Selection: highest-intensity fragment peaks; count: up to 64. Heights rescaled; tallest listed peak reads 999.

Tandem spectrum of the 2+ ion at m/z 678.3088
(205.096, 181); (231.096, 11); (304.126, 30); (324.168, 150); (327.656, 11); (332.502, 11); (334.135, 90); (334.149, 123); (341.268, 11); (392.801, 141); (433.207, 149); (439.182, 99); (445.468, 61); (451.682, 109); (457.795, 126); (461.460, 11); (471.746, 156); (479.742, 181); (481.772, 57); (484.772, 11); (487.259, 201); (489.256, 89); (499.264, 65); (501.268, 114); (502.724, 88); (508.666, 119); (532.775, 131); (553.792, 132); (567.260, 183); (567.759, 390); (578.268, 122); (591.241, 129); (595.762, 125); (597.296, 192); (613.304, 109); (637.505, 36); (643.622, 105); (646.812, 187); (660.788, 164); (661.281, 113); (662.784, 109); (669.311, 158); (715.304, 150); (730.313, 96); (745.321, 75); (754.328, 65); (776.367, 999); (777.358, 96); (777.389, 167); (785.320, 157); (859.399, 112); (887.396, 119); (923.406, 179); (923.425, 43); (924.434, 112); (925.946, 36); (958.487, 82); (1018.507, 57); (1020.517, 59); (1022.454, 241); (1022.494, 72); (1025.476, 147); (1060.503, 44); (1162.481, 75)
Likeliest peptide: GFEVM[Oxidation]YNGHTGK, probability 99%
Mods: oxidation on M5; Elemental formula: C59H86N16O19S; Error: +4.0 ppm; Bonds covered: 6 of 11; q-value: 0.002; Taxon: Saccharomyces cerevisiae; Observed mass: 1354.603 Da
Fragment assignments: {"y5": 499.264, "y6": 613.304, "y7": 776.367, "y8": 923.406, "y9": 1022.454, "b2": 205.096, "b3": 334.135, "b4": 433.207, "y8-CH4SO": 859.399, "y10-H2O^2": 567.260, "prec-H2O^2": 669.311}

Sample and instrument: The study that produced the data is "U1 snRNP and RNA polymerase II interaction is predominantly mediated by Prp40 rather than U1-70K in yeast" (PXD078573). Source species: Saccharomyces cerevisiae. Recorded for this sample: material: purified pol II–Prp40 FF4-6 complex; extract: size-exclusion enriched crosslinked peptides. Digestion protease: trypsin. Mass spectrometer: timsTOF SCP.